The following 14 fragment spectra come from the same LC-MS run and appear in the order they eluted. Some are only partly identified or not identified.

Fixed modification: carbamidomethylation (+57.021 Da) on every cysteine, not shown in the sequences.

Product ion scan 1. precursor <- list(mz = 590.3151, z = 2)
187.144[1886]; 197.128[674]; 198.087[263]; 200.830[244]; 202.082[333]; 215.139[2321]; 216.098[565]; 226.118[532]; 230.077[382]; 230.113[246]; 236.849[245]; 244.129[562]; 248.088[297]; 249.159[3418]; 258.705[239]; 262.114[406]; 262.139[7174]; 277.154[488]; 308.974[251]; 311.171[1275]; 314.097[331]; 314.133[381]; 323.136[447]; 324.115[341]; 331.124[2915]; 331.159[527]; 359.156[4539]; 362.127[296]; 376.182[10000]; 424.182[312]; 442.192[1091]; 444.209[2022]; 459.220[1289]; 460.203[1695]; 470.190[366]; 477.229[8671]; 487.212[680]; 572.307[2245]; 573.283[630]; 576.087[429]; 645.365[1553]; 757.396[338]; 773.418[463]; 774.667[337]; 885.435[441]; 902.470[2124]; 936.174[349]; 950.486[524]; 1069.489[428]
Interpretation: YIEQGGLRDK via the M+1 peak, 0.60
Identified fragments:
262.14,y(2)
249.16,a(2)
902.47,y(8)
645.37,y(6)
244.13,y(2)-H2O
277.15,b(2)
773.42,y(7)
885.44,y(8)-NH3

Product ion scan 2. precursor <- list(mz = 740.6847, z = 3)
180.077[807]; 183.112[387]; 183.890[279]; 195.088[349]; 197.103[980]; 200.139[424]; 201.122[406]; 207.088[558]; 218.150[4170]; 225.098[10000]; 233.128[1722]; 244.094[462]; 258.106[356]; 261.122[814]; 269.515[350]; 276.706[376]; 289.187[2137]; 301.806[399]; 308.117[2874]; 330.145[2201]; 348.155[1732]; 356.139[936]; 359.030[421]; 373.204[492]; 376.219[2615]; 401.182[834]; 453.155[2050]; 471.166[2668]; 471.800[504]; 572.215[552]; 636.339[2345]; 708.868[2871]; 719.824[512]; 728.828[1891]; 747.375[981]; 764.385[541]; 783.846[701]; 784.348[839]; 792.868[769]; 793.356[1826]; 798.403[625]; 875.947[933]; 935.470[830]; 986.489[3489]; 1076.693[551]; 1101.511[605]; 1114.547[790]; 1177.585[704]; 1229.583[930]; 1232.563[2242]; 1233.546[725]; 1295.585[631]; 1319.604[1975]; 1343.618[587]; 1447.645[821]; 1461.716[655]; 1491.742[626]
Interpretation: HSMN[Deamidated]TSAGTRPTVDQPYSAAK, 0.40
Identified fragments:
225.10,b(2)
218.15,y(2)
471.17,b(4)
376.22,y(4)
636.34,y(6)
330.15,int PYS-H2O
289.19,y(3)
453.16,b(4)-H2O
728.83,b(14)^2
348.16,int PYS
233.13,int PY-CO
197.10,a(2)
356.14,b(3)
784.35,b(15)-NH3^2
261.12,int PY
783.85,b(15)-H2O^2
207.09,b(2)-H2O
572.22,b(5)
719.82,b(14)-H2O^2
244.09,int DQ
200.14,y(2)-H2O
201.12,y(2)-NH3

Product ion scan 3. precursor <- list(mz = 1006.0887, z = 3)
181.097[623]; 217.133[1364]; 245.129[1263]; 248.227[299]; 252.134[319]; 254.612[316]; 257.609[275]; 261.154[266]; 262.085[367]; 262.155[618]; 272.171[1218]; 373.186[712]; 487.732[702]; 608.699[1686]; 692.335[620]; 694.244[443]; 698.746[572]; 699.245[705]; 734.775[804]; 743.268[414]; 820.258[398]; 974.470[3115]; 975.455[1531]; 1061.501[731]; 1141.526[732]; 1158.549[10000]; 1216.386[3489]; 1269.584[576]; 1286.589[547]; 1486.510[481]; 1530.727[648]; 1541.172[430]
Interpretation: CTCTHCHGSDPTAPFQPSPGQSSSQGAR via the M+1 peak, 0.90
Identified fragments:
1158.55,y(12)
1216.39,b(10)
974.47,y(10)
608.70,b(10)^2
217.13,int PF-CO
245.13,int PF
1141.53,y(12)-NH3
1061.50,y(11)
373.19,int PFQ
699.25,b(12)-H2O^2 M+1
487.73,y(10)^2
1530.73,y(15)
692.34,y(7)
1269.58,y(13)-NH3
698.75,b(12)-H2O^2
1286.59,y(13)
743.27,b(13)^2
820.26,b(6)
262.09,b(2)

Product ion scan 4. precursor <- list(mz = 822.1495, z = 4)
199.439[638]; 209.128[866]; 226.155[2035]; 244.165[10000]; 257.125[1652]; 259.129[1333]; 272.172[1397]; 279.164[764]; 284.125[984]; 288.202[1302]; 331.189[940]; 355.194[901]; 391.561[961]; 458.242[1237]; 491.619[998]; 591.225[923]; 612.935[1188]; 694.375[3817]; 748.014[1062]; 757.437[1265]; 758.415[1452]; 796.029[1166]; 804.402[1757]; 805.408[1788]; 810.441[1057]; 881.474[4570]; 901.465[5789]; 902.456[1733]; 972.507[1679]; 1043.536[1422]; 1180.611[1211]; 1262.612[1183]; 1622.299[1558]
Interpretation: KPGESTPLAPHGQAMEGSQEAHAAPAATSTEPK via the M+2 peak, 0.90
Identified fragments:
244.17,y(2)
901.47,y(9)
881.47,b(9)
226.16,b(2)
805.41,y(8) M+1
804.40,y(8)
972.51,y(10)
257.13,int GQA
1043.54,y(11)
1180.61,y(12)
810.44,b(8)
284.13,int PGE
355.19,y(3)-H2O
209.13,b(2)-NH3

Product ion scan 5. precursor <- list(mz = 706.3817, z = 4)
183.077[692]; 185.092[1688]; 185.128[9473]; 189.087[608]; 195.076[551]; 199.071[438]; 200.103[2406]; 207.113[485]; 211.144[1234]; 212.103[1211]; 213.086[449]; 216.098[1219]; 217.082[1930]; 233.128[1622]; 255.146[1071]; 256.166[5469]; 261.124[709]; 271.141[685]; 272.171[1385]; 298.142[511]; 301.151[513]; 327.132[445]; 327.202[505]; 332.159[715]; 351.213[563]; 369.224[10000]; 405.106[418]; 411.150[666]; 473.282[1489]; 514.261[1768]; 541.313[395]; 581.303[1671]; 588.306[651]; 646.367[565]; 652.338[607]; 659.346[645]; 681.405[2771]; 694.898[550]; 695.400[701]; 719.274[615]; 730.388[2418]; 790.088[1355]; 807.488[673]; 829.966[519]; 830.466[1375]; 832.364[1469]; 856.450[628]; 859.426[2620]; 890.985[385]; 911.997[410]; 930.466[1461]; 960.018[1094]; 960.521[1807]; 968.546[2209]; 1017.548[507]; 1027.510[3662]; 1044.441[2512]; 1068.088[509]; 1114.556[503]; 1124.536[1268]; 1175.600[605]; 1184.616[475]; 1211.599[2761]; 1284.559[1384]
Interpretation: IAAAQTDTNPYAAQPARPFRPALQPR via the M+1 peak, 0.75; or IAAAQTDTN[Deamidated]PYAAQPARPFRPALQPR, 0.10
The extra dalton could be deamidation or an isotope peak.
Identified fragments (top candidate):
185.13,b(2)
256.17,b(3)
681.41,y(6)
968.55,y(17)^2
960.52,y(17)-NH3^2 M+1
272.17,y(2)
830.47,y(15)-NH3^2 M+1
960.02,y(17)-NH3^2
255.15,y(2)-NH3
332.16,int PYA
695.40,y(12)-NH3^2 M+1
271.14,int AAQ
1175.60,y(21)-NH3^2
646.37,y(11)-NH3^2
694.90,y(12)-NH3^2
829.97,y(15)-NH3^2
301.15,int AQT
327.20,b(4)
541.31,y(9)^2

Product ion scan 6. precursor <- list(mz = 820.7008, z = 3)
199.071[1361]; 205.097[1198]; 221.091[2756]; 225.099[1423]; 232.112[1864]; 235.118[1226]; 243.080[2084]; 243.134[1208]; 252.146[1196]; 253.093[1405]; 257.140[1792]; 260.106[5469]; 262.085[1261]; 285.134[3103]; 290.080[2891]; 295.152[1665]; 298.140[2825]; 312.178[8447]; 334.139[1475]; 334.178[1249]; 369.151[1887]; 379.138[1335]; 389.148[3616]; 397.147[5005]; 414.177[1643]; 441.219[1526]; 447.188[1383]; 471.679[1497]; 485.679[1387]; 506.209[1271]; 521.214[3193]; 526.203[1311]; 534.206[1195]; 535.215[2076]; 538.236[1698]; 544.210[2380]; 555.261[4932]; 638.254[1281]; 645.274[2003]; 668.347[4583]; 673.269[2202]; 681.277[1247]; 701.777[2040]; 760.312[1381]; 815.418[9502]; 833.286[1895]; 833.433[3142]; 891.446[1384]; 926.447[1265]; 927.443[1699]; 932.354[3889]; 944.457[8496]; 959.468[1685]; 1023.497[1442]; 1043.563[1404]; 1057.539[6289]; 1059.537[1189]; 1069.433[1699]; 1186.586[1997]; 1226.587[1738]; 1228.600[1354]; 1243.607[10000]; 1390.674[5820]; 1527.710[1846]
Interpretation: VCEFHSGDHFGELEFLNEHR via the M+1 peak, 0.99
Identified fragments:
1243.61,y(10)
815.42,y(6)
944.46,y(7)
312.18,y(2)
1057.54,y(8)
1390.67,y(11)
260.11,b(2)
397.15,int HSGD
555.26,y(4)
668.35,y(5)
932.35,b(8)
389.15,b(3)
285.13,int FH
290.08,int CE
673.27,b(5)
535.22,b(9)^2
701.78,b(12)^2
1186.59,y(9)
232.11,a(2)
1527.71,y(12)
257.14,int FH-CO
1226.59,y(10)-NH3
927.44,y(7)-NH3
538.24,y(4)-NH3
295.15,y(2)-NH3
414.18,int EFH
441.22,y(3)
334.14,int FGE
225.10,int HS
253.09,int DH
760.31,b(6)
526.20,b(9)-H2O^2
926.45,y(7)-H2O
262.09,int CE-CO
243.13,int EL
205.10,int FG

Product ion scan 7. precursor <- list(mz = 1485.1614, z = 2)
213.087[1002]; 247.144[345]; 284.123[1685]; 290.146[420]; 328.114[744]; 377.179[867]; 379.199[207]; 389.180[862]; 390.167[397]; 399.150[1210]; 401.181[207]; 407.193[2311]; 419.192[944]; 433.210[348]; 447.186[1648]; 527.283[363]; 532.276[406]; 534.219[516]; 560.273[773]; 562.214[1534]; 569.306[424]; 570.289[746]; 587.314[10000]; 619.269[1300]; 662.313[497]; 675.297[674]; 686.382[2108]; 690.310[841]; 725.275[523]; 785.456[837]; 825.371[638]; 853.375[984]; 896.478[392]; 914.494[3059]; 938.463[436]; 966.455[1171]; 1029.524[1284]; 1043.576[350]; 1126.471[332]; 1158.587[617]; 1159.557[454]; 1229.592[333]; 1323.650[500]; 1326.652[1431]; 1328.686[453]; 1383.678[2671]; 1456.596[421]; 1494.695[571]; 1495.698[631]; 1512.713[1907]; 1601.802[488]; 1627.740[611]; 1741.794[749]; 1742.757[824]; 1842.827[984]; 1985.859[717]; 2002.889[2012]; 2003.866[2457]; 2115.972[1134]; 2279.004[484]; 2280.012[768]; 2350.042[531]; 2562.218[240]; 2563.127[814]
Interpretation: KYDPDAYICTNDEGPAEDEVVPLSDR via the M+1 peak, 0.99
Identified fragments:
587.31,y(5)
914.49,y(8)
1383.68,y(13)
407.19,b(3)
686.38,y(6)
2002.89,y(18)
1512.71,y(14)
284.12,int PDA
447.19,int PDAY
1326.65,y(12)
619.27,b(5)
1029.52,y(9)
399.15,int DPDA
966.46,b(8)
2115.97,y(19)
213.09,int DP
853.38,b(7)
1842.83,y(17)
377.18,y(3)
389.18,b(3)-H2O
690.31,b(6)
785.46,y(7)
560.27,int PDAYI
2280.01,y(20) M+1
1741.79,y(16)
570.29,y(5)-NH3
328.11,int DPD
1985.86,y(18)-NH3
825.37,a(7)
1495.70,y(14)-NH3
1627.74,y(15)
1494.70,y(14)-H2O
2350.04,y(21)
662.31,a(6)
2279.00,y(20)
938.46,a(8)
569.31,y(5)-H2O
1456.60,b(12)
290.15,y(2)
390.17,b(3)-NH3
896.48,y(8)-H2O
1229.59,y(11)
1126.47,b(9)
379.20,a(3)

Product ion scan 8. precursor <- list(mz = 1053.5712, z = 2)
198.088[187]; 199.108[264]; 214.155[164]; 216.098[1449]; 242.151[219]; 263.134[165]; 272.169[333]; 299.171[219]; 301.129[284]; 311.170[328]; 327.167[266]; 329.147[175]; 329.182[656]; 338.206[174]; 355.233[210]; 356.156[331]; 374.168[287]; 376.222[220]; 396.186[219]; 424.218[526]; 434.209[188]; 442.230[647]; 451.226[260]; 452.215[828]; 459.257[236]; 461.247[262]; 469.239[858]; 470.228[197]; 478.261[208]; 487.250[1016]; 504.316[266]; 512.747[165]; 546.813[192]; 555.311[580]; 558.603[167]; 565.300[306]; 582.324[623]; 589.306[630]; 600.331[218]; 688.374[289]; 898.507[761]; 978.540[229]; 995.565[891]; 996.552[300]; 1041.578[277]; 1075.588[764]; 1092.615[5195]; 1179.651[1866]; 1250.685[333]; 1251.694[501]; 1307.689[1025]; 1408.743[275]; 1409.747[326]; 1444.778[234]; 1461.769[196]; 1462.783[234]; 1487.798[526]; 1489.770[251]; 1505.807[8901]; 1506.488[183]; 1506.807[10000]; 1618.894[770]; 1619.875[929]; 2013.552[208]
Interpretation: GTSQLLPTGASPPPLVQTAGGR via the M+1 peak, 0.99
Identified fragments:
1506.81,y(16) M+1
1505.81,y(16)
1092.62,y(11)
1179.65,y(12)
216.10,int SQ
1307.69,y(14)
487.25,b(5)
995.57,y(10)
469.24,b(5)-H2O
1618.89,y(17)
1075.59,y(11)-NH3
898.51,y(9)
329.18,int SQL
589.31,y(6)
582.32,b(6)-H2O
1487.80,y(16)-H2O
1251.69,y(13) M+1
1250.69,y(13)
356.16,b(4)-H2O
311.17,int SQL-H2O
1409.75,y(15) M+1
688.37,y(7)
374.17,b(4)
1408.74,y(15)
327.17,int PTGA
504.32,int PPPLV
199.11,int PT
461.25,y(5)
459.26,a(5)
978.54,y(10)-NH3
242.15,int QL
600.33,b(6)
355.23,int QLL
470.23,b(5)-NH3
546.81,y(11)^2
198.09,int SQ-H2O
214.16,int QL-CO

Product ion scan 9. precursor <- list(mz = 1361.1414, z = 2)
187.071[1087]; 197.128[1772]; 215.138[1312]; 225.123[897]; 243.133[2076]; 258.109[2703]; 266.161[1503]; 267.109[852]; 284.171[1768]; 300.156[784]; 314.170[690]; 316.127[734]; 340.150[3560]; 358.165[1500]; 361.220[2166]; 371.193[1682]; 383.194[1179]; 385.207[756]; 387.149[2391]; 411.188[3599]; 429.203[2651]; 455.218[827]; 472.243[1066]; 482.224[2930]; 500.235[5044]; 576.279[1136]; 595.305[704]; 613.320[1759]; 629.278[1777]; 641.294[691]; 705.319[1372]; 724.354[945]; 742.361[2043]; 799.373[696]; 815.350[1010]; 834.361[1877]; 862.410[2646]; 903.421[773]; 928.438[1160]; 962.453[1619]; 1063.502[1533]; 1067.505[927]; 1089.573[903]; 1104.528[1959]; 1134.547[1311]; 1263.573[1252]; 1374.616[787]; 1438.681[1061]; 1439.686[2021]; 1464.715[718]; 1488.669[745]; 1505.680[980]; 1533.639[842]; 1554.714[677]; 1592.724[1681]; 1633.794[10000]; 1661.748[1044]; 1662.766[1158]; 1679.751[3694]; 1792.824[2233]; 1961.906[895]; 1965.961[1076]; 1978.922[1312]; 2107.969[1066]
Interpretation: EIDAALEWLSSNQEATKEEYEHK via the M+1 peak, 0.99
Identified fragments:
500.24,b(5)
1679.75,y(14)
411.19,b(4)-H2O
340.15,b(3)-H2O
482.22,b(5)-H2O
258.11,int QE
429.20,b(4)
1792.82,y(15)
243.13,b(2)
742.36,b(7)
1439.69,b(13)-H2O
834.36,y(6)
284.17,y(2)
613.32,b(6)
371.19,int IDAA
1592.72,y(13)
962.45,y(7)
1063.50,y(8)
266.16,y(2)-H2O
358.17,b(3)
705.32,y(5)
215.14,a(2)
1978.92,y(16)
1134.55,y(9)
1263.57,y(10)
928.44,b(8)
576.28,y(4)
187.07,int DA
2107.97,y(17)
472.24,a(5)
1661.75,y(14)-H2O
1505.68,y(12)
724.35,b(7)-H2O
225.12,b(2)-H2O
1961.91,y(16)-NH3
267.11,int EH
1374.62,y(11)-NH3
300.16,int IDA
385.21,int AALE
1488.67,y(12)-NH3
316.13,int EW
595.31,b(6)-H2O
314.17,int ALE

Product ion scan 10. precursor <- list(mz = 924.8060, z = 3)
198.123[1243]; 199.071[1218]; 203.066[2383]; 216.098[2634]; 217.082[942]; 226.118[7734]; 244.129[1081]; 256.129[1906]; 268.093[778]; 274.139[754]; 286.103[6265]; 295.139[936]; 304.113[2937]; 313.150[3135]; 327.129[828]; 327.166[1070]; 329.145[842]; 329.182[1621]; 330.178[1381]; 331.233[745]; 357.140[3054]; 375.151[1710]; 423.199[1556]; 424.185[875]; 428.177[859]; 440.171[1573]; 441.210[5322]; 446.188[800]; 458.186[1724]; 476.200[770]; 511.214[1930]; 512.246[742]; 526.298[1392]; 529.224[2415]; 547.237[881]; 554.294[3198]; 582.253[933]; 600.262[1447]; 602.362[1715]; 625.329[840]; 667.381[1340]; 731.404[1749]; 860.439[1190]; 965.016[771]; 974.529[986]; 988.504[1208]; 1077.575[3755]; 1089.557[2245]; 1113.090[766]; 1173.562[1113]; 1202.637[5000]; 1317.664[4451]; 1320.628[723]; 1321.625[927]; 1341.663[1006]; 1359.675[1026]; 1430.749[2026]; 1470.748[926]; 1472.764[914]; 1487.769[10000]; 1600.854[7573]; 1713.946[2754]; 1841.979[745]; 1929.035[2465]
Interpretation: SDTATAAPQSQILGLDLTQEERDAIK via the M+1 peak, 0.99
Identified fragments:
1487.77,y(13)
226.12,int PQ
1600.85,y(14)
286.10,b(3)-H2O
441.21,int PQSQ
1202.64,y(10)
1317.66,y(11)
1077.58,y(19)^2
554.29,int PQSQI
313.15,int PQS
357.14,b(4)-H2O
304.11,b(3)
1713.95,y(15)
216.10,int QS
1929.04,y(17)
529.22,b(6)-H2O
203.07,b(2)
1089.56,y(9)
1430.75,y(12)
256.13,int TAT-H2O
731.40,y(6)
458.19,b(5)-H2O
602.36,y(5)
375.15,b(4)
329.18,int SQI
600.26,b(7)-H2O
667.38,int PQSQIL
198.12,int PQ-CO
199.07,int DT-H2O
988.50,y(8)
860.44,y(7)
244.13,int ATA
1341.66,b(14)
217.08,int DT
295.14,int PQS-H2O
1470.75,y(13)-NH3
547.24,b(6)
965.02,y(17)^2
476.20,b(5)
1113.09,y(20)^2
274.14,int TAT
331.23,y(3)
1841.98,y(16)

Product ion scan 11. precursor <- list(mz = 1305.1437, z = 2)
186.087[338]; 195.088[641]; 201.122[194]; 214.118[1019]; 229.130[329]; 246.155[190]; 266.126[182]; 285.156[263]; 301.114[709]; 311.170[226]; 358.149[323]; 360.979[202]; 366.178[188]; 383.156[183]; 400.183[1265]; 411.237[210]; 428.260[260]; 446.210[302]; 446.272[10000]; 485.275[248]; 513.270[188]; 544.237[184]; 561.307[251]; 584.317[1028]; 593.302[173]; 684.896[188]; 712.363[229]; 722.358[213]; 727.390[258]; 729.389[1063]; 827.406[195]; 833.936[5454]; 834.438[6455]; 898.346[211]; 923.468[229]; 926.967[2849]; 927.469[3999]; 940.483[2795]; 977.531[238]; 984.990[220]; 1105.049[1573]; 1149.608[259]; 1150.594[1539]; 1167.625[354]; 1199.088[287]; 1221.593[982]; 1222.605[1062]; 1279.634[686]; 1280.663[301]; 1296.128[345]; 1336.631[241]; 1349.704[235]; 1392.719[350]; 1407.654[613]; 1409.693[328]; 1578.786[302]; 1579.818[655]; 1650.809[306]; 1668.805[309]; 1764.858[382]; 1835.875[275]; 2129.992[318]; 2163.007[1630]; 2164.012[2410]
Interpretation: VNADIQDADAWLEARPNPADSLAR via the M+1 peak, 0.99
Identified fragments:
446.27,y(4)
834.44,y(15)^2 M+1
833.94,y(15)^2
927.47,y(17)^2 M+1
926.97,y(17)^2
940.48,y(9)
2164.01,b(20) M+1
2163.01,b(20)
1105.05,y(20)^2
1150.59,y(11)-NH3
400.18,b(4)
729.39,y(7)
214.12,b(2)
301.11,int NAD
1279.63,y(12)-NH3
1764.86,y(16)-NH3
1167.63,y(11)
1392.72,y(13)-NH3
1296.13,p-NH3^2
186.09,int NA
229.13,y(2)-NH3
1668.81,b(15)
1650.81,b(15)-H2O
1578.79,y(14)-NH3
285.16,b(3)
428.26,y(4)-H2O
1149.61,y(11)-H2O
561.31,y(5)
485.28,a(5)
923.47,y(9)-NH3
712.36,y(7)-NH3
201.12,int SL
246.16,y(2)
513.27,b(5)
383.16,b(4)-NH3

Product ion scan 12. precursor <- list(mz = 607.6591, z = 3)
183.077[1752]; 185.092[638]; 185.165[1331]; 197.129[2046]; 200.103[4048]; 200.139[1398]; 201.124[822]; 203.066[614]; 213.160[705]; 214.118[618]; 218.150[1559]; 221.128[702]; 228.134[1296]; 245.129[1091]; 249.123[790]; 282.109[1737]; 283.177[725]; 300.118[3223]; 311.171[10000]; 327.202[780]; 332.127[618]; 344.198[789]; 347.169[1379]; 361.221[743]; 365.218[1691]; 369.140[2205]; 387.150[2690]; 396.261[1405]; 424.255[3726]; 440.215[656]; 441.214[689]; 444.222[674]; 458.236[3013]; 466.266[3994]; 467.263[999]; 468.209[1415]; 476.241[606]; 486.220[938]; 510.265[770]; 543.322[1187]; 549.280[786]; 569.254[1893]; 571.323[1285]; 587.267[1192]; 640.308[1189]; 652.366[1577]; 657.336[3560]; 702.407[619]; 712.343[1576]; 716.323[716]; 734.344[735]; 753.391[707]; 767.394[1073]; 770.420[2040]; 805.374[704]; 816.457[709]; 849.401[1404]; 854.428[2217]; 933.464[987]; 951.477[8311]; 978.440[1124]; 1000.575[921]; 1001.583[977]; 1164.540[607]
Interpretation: AQFPVNIVPSDSVTFAK via the M+1 peak, 0.99
Identified fragments:
311.17,int PVN
951.48,y(9)
200.10,b(2)
466.27,y(4)
424.26,int PVNI
657.34,b(6)
300.12,int PSD
458.24,int FPVN
387.15,int PSDS
854.43,y(8)
770.42,b(7)
183.08,b(2)-NH3
282.11,int PSD-H2O
365.22,y(3)
652.37,y(6)
218.15,y(2)
200.14,y(2)-H2O
347.17,b(3)
587.27,int PSDSVT
640.31,b(6)-NH3
767.39,y(7)
933.46,y(9)-H2O
486.22,int PSDSV
201.12,y(2)-NH3
344.20,int FPV
327.20,int VNI
753.39,b(7)-NH3
444.22,b(4)
476.24,y(9)^2

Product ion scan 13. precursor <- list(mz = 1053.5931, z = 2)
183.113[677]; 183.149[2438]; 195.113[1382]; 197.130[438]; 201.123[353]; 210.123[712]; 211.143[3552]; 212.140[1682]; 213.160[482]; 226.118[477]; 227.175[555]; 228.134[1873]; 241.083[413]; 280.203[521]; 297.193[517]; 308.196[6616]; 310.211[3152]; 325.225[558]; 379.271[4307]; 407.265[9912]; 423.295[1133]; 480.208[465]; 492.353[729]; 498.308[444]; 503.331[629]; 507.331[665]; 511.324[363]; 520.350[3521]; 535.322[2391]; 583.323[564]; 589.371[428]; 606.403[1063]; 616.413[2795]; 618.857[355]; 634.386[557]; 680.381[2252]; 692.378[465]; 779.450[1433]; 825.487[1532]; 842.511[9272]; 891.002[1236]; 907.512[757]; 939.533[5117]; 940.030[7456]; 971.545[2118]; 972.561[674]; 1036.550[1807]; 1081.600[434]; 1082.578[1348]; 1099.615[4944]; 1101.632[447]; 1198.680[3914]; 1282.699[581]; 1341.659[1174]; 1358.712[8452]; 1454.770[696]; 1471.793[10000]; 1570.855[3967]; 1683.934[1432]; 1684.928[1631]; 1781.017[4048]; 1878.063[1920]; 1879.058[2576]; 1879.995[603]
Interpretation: GAVPPLVLCVQEPELSLKR via the M+1 peak, 0.99
Identified fragments:
1471.79,y(12)
407.27,int VPPL
842.51,y(7)
1358.71,y(11)
940.03,y(16)^2 M+1
308.20,int PPL
939.53,y(16)^2
1099.62,y(9)
1781.02,y(15)
1570.86,y(13)
1198.68,y(10)
211.14,int PL
520.35,int PPLVL
310.21,int PLV
616.41,y(5)
1879.06,y(16) M+1
183.15,int PL-CO
535.32,b(6)
680.38,int PPLVLC
971.55,y(8)
1878.06,y(16)
228.13,b(3)
1684.93,y(14) M+1
825.49,y(7)-NH3
1683.93,y(14)
195.11,int PP
1082.58,y(9)-NH3
891.00,y(15)^2
1341.66,y(11)-NH3
423.30,int PLVL
907.51,b(9)
210.12,b(3)-H2O
1454.77,y(12)-NH3
183.11,int LS-H2O
507.33,a(6)
503.33,y(4)
634.39,b(7)
213.16,int LV
197.13,int VP
1081.60,y(9)-H2O
201.12,int LS

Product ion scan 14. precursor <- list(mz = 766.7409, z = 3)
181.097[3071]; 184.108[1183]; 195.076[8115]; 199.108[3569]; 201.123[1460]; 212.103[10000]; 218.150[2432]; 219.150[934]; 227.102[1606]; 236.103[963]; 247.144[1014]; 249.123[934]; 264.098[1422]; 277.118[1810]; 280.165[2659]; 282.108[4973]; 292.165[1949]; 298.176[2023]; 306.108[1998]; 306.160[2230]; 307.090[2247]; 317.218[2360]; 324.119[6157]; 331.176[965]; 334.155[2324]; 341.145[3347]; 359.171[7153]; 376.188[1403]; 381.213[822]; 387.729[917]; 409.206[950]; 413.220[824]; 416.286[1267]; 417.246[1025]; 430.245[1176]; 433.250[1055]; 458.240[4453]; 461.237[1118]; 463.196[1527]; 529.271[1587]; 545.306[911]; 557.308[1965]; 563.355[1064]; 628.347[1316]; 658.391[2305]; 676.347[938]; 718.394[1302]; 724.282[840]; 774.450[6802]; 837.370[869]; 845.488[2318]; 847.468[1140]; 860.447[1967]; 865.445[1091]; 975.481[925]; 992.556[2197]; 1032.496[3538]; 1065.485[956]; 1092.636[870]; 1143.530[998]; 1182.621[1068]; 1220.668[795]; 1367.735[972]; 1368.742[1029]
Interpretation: NPEPTVYKFEVFAPNFVVAK via the M+2 peak, 0.99
Identified fragments:
212.10,b(2)
195.08,b(2)-NH3
359.17,int PNF
774.45,y(7)
324.12,b(3)-NH3
458.24,int PNFV
341.15,b(3)
280.17,int PTV-H2O
218.15,y(2)
317.22,y(3)
845.49,y(8)
992.56,y(9)
298.18,int PTV
557.31,int PNFVV
201.12,y(2)-NH3
376.19,int FEV
628.35,int PNFVVA
416.29,y(4)
184.11,a(2)
461.24,int PTVY
563.36,y(5)
1368.74,y(12) M+1
1367.74,y(12)
387.73,y(7)^2
1220.67,y(11)

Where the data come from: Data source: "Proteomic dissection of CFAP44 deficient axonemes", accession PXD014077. The sample was sourced from Leishmania mexicana MHOM/GT/2001/U1103. Sample details: strain: MHOM/GT/2001/U1103 Cas9 T7; material: flagellar skeletons (axonemes) of promastigotes; genotype: parental (Cas9 T7); extract: detergent- and salt-insoluble flagellar skeleton fraction. Proteins were cut into peptides with trypsin. The fragmentation method was HCD, and the measurements were made on Q Exactive.